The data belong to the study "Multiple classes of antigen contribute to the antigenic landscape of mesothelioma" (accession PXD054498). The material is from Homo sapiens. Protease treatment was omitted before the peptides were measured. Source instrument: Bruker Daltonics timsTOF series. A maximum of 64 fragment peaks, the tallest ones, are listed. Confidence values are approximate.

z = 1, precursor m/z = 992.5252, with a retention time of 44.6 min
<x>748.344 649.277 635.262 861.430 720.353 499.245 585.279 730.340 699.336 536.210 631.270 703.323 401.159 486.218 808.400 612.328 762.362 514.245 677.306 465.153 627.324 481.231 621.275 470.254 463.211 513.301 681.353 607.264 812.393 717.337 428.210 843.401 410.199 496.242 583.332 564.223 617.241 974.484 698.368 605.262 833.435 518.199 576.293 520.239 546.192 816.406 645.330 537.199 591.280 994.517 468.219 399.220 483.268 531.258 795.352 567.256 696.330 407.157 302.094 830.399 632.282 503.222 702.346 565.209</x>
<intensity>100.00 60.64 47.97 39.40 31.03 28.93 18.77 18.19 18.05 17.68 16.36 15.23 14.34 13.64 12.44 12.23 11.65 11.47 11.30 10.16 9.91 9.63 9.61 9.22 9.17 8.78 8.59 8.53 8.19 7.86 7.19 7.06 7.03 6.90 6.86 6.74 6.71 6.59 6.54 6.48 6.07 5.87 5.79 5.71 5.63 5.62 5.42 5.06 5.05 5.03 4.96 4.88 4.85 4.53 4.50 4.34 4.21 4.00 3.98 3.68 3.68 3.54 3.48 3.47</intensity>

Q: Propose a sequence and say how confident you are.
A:
- IAYDGEVLL	99%

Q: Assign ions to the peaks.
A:
y6: 645.33
y7: 808.40
b4: 463.21
b5: 520.24
b6: 649.28
b7: 748.34
b8: 861.43
y6-18: 627.32
b6-18: 631.27
b7-18: 730.34
b8-18: 843.40
a6: 621.28
a7: 720.35
a8: 833.44
internal DGE: 302.09
internal GEVL: 399.22
internal DGEV: 401.16
internal AYDG: 407.16
internal YDGE: 465.15
b6-18 isotope: 632.28